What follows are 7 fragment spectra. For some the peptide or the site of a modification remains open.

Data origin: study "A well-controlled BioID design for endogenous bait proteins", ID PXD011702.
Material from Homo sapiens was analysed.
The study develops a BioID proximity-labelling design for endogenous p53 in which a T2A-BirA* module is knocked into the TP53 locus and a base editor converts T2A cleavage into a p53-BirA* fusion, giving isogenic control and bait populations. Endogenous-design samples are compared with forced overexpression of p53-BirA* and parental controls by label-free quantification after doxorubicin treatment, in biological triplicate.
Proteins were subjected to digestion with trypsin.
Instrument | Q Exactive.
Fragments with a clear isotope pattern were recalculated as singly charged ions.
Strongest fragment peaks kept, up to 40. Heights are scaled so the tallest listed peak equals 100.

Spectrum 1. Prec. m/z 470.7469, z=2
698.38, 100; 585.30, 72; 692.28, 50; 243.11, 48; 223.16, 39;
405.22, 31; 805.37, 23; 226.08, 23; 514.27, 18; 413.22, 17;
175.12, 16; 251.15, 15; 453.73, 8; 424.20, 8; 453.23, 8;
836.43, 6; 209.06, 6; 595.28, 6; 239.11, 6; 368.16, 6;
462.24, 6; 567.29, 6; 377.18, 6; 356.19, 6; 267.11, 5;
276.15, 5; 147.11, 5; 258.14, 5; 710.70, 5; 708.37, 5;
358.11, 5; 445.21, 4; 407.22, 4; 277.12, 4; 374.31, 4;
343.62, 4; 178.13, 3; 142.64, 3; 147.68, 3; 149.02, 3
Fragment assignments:
m/z 698.38: y6
m/z 585.30: y5
m/z 243.11: b2
m/z 226.08: b2-NH3
m/z 514.27: y4
m/z 413.22: y3
m/z 239.11: internal TH
m/z 368.16: internal THE
m/z 462.24: precursor-NH3 2+
m/z 567.29: y5-H2O
m/z 356.19: b3
m/z 267.11: internal HE
m/z 276.15: y2
m/z 147.11: y1
m/z 258.14: y2-H2O
Top candidate: NQIATHEK (secure)
Modifications: none
Molecular formula: C39H65N13O14
Monoisotopic mass: 939.4774 Da
Species: Homo sapiens

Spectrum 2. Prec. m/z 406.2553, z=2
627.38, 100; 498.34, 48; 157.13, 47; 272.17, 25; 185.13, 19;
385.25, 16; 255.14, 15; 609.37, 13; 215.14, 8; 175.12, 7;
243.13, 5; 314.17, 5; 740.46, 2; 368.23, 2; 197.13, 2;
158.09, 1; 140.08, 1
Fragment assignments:
m/z 627.38: y5
m/z 498.34: y4
m/z 157.13: a2
m/z 272.17: y2
m/z 185.13: b2
m/z 385.25: y3
m/z 255.14: y2-NH3
m/z 609.37: y5-H2O
m/z 215.14: internal LE-CO
m/z 175.12: y1
m/z 243.13: internal LE
m/z 314.17: b3
m/z 740.46: y6
m/z 368.23: y3-NH3
m/z 158.09: y1-NH3
Top candidate: ALEIIPR (favoured); else ALELLPR (outside chance)
Leucine and isoleucine cannot be told apart here.

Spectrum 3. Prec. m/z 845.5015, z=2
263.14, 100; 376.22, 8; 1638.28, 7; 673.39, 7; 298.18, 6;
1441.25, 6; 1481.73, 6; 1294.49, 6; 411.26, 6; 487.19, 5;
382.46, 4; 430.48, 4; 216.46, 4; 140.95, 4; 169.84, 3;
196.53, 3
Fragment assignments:
m/z 263.14: b2
m/z 376.22: b3
m/z 298.18: internal TVP
Top candidate: YVIFKIPATVPEGKK (uncertain)

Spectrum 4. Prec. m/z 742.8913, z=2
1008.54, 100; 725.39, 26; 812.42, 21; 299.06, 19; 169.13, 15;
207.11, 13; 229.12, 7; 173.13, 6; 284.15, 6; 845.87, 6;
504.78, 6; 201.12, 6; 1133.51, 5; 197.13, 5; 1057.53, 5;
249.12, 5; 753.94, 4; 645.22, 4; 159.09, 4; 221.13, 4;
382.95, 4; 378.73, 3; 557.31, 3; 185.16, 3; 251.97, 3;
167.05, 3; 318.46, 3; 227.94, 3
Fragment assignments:
m/z 1008.54: y10
m/z 725.39: y7
m/z 812.42: y8
m/z 169.13: internal PV-CO
m/z 229.12: b2
m/z 504.78: y10 2+
m/z 201.12: a2
m/z 197.13: internal PV
m/z 249.12: internal FT
m/z 221.13: internal FT-CO
m/z 557.31: y5
Top candidate: IDFTPVSPAPSPTR (probable)
Modifications: none
Molecular formula: C67H105N17O21
Monoisotopic mass: 1483.7671 Da
Species: Homo sapiens

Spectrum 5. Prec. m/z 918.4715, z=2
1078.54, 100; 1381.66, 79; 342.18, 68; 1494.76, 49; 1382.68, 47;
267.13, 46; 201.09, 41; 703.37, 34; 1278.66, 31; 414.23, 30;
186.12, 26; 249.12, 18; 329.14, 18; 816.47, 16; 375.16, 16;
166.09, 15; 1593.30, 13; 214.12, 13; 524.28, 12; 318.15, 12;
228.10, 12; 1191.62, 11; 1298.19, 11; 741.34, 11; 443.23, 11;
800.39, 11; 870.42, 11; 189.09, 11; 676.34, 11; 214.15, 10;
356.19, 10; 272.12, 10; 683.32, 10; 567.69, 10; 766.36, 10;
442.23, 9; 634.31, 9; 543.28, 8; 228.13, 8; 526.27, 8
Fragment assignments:
m/z 1078.54: y9
m/z 1381.66: y12
m/z 342.18: b3
m/z 1494.76: y13
m/z 703.37: y6
m/z 1278.66: y11
m/z 186.12: a2
m/z 816.47: y7
m/z 214.12: b2
m/z 1191.62: y10
m/z 228.13: internal VQ
Top candidate: NVQICSIFDIATELNR (secure)
Modifications: none
Molecular formula: C79H130N22O26S
Monoisotopic mass: 1834.9247 Da
Species: Homo sapiens

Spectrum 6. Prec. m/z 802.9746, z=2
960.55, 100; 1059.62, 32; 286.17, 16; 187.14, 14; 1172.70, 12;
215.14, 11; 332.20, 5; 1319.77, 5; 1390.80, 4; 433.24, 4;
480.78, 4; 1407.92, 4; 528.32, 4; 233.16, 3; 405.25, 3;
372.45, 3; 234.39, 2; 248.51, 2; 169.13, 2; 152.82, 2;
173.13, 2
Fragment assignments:
m/z 960.55: y8
m/z 1059.62: y9
m/z 286.17: b3
m/z 187.14: a2
m/z 1172.70: y10
m/z 215.14: b2
m/z 332.20: internal LAF
m/z 1319.77: y11
m/z 1390.80: y12
m/z 433.24: b4
m/z 480.78: y8 2+
m/z 528.32: b5-H2O
m/z 405.25: a4
Top candidate: TLAFLVPVLEALYR (probable)
Modifications: none
Molecular formula: C78H125N17O19
Monoisotopic mass: 1603.9338 Da
Species: Homo sapiens

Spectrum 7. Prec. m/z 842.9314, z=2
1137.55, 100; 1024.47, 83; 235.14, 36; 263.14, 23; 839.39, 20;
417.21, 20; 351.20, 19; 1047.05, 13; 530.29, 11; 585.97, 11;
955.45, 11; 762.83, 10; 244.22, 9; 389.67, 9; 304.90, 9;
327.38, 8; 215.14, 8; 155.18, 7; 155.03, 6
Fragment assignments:
m/z 1137.55: y11
m/z 1024.47: y10
m/z 235.14: a2
m/z 263.14: b2
m/z 839.39: y8
m/z 417.21: b4-H2O
m/z 351.20: y3
m/z 215.14: internal TI
Top candidate: VYATILNAGTNTDGFK (probable)
Modifications: none
Molecular formula: C75H117N19O25
Monoisotopic mass: 1683.8468 Da
Species: Homo sapiens